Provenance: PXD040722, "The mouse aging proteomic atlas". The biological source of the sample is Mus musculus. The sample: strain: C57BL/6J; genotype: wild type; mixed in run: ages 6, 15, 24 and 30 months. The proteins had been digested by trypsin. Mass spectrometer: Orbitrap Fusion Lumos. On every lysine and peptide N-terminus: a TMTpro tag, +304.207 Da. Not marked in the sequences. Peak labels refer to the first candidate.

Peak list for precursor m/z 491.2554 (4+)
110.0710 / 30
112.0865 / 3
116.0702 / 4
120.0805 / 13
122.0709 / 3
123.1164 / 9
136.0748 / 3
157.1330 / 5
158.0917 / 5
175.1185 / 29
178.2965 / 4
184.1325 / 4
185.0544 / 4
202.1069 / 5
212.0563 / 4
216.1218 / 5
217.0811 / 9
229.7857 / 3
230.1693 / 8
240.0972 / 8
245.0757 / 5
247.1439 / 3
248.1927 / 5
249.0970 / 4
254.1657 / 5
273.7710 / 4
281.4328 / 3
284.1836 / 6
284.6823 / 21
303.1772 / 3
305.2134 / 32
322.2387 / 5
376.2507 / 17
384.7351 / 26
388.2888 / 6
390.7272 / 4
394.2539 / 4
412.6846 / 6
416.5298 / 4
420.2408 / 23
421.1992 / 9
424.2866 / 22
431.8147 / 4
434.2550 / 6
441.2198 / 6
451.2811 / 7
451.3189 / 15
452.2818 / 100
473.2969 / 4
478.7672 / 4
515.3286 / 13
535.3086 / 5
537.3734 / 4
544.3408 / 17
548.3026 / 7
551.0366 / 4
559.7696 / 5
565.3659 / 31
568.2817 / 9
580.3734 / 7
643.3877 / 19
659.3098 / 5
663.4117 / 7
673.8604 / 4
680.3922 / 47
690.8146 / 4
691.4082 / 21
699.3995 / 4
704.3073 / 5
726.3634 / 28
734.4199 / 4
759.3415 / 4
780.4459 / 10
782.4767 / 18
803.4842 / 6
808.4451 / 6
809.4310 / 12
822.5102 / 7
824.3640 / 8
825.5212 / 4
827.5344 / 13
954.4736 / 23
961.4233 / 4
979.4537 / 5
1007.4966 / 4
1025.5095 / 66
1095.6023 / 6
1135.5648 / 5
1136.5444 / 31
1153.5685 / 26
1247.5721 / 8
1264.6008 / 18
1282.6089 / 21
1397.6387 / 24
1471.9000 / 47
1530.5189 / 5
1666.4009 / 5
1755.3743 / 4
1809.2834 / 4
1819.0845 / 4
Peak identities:
- imm. H, 110.07
- imm. R-NH3, 112.09
- imm. F, 120.08
- y1-NH3+, 158.09
- y1+, 175.12
- internal-DE-CO, 217.08
- internal-DE, 245.08
- whole tag, 305.21
- y6-NH3++, 412.68
- y6++, 421.20
- a1+, 424.29
- y3+, 441.22
- b1+, 452.28
- a2+, 537.37
- b2+, 565.37
- y9-H2O++, 568.28
- b3+, 680.39
- y11-NH3++, 690.81
- y5+, 726.36
- b4+, 809.43
- y6-NH3+, 824.36
- y7+, 954.47
- y8-H2O+, 1007.50
- y8+, 1025.51
- y9-H2O+, 1135.56
- y9-NH3+, 1136.54
- y9+, 1153.57
- y10-H2O+, 1264.60
- y10+, 1282.61
- y11+, 1397.64
Possible sequences:
1. FLDEQAIDREHER (prob. 99%)
Mods: only the fixed ones | Elemental formula: C78[13C]7H133N23[15N]2O28 | Precursor mass error: -0.1 ppm | Explained intensity: 54% | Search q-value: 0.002 | Protein's organism: Mus musculus | Precursor neutral mass: 1960.992 Da | Order taken from the database: R9-E10, H11-E12